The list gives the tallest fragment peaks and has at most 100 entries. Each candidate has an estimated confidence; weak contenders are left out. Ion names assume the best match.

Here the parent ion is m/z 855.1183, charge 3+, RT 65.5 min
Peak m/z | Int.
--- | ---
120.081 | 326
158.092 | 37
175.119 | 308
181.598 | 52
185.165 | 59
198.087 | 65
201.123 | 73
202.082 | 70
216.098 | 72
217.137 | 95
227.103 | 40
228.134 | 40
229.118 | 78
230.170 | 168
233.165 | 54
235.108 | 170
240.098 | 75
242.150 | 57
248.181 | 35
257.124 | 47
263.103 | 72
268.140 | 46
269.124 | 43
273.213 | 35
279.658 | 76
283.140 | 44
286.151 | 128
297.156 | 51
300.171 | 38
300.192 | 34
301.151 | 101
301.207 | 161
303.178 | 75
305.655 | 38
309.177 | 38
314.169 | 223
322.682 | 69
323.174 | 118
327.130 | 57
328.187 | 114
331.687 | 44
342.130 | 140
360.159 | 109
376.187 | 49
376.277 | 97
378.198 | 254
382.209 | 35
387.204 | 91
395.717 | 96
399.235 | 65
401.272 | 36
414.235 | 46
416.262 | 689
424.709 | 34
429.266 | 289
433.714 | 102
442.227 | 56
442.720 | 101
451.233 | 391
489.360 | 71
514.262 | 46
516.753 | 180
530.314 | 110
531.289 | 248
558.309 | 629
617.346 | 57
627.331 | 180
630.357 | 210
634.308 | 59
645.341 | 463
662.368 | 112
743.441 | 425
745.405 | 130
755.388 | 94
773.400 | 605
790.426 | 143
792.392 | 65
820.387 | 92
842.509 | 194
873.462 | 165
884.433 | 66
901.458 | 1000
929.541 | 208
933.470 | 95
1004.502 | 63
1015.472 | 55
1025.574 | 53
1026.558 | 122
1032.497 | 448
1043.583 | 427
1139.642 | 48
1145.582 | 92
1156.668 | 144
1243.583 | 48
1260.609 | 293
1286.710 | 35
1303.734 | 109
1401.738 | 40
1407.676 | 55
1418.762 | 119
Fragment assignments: [(175.119, "y1"), (303.178, "y2"), (416.262, "y3"), (531.289, "y4"), (630.357, "y5"), (743.441, "y6"), (842.509, "y7"), (929.541, "y8"), (1043.583, "y9"), (1156.668, "y10"), (1303.734, "y11"), (1418.762, "y12"), (301.207, "b1"), (429.266, "b2"), (558.309, "b3"), (645.341, "b4"), (773.400, "b5"), (901.458, "b6"), (1032.497, "b7"), (1145.582, "b8"), (1260.609, "b9"), (1407.676, "b10"), (158.092, "y1-NH3"), (286.151, "y2-NH3"), (399.235, "y3-NH3"), (514.262, "y4-NH3"), (1025.574, "y9-H2O"), (1026.558, "y9-NH3"), (1139.642, "y10-NH3"), (1286.710, "y11-NH3"), (1401.738, "y12-NH3"), (627.331, "b4-H2O"), (755.388, "b5-H2O"), (884.433, "b6-NH3"), (1015.472, "b7-NH3"), (1243.583, "b9-NH3"), (273.213, "a1"), (401.272, "a2"), (530.314, "a3"), (617.346, "a4"), (745.405, "a5"), (873.462, "a6"), (1004.502, "a7"), (198.087, "internal-SQ-H2O"), (201.123, "internal-ID-CO"), (202.082, "internal-NS"), (216.098, "internal-SQ"), (228.134, "internal-LN"), (229.118, "internal-ID"), (235.108, "internal-DF-CO"), (242.150, "internal-LQ"), (257.124, "internal-QQ"), (263.103, "internal-DF"), (283.140, "internal-NSV-H2O"), (300.192, "internal-SVI"), (301.151, "internal-NSV"), (328.187, "internal-IVD"), (360.159, "internal-MID"), (376.187, "internal-IDF"), (414.235, "internal-LNSV"), (120.081, "imm. F"), (230.170, "tag ion")]
Potential peptides:
- [TMT6plex]-AQESQQMIDFLNSVIVDLQR, probability 99%
Precursor mass error: +0.6 ppm
Share of listed intensity explained: 75%
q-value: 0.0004
Protein match: CAP-Gly domain-containing linker protein 1 (Clip1, Q9JK25)
Species: Rattus norvegicus
Measured neutral mass: 2562.333 Da

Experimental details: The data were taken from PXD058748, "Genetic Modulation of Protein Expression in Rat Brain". The sample originates from Rattus norvegicus. Sample conditions: material: whole brain. Protein digestion was performed with trypsin. Spectra from Orbitrap Fusion, fragmentation method HCD.